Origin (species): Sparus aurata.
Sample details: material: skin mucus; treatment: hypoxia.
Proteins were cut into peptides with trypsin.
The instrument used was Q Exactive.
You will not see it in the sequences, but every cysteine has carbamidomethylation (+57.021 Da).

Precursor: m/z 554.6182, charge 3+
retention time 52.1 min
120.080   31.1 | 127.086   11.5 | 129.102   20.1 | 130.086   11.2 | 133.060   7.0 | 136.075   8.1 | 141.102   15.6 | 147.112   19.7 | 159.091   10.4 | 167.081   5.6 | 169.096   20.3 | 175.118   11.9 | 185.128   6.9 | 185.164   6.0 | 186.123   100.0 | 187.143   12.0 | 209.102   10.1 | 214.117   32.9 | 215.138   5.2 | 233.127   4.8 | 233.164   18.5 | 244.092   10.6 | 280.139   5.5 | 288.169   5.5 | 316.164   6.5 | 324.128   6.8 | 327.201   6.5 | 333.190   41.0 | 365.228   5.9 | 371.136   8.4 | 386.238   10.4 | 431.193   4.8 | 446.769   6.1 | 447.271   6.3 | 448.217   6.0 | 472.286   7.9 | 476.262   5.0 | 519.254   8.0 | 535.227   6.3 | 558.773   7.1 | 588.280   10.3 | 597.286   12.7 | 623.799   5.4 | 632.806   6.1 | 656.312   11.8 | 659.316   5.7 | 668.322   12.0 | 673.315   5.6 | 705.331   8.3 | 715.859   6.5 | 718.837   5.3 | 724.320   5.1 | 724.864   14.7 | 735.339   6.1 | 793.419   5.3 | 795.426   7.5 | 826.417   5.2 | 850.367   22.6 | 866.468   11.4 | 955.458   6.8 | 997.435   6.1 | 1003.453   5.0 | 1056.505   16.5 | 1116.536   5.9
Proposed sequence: NVIAAHTEAVHADWK
Reliability: secure, 99%
Mods: none; Monoisotopic mass: 1660.8322 Da; Error: +0.4 ppm; Matched intensity: 55%; Bond coverage: 12 of 14; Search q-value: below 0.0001; Species: Sparus aurata; Observed mass: 1660.833 Da; Order not shown by the fragments: N1-V2, A9-V10
Identified fragments: 147.112 (y1) | 333.190 (y2) | 448.217 (y3) | 519.254 (y4) | 656.312 (y5) | 826.417 (y7) | 955.458 (y8) | 1056.505 (y9) | 597.286 (y10^2) | 632.806 (y11^2) | 668.322 (y12^2) | 724.864 (y13^2) | 214.117 (b2) | 327.201 (b3) | 129.102 (y1-H2O) | 130.086 (y1-NH3) | 316.164 (y2-NH3) | 431.193 (y3-NH3) | 588.280 (y10-H2O^2) | 623.799 (y11-H2O^2) | 659.316 (y12-H2O^2) | 715.859 (y13-H2O^2) | 186.123 (a2) | 185.128 (internal IA) | 209.102 (internal AH) | 280.139 (internal AAH) | 324.128 (internal HAD) | 159.091 (imm W)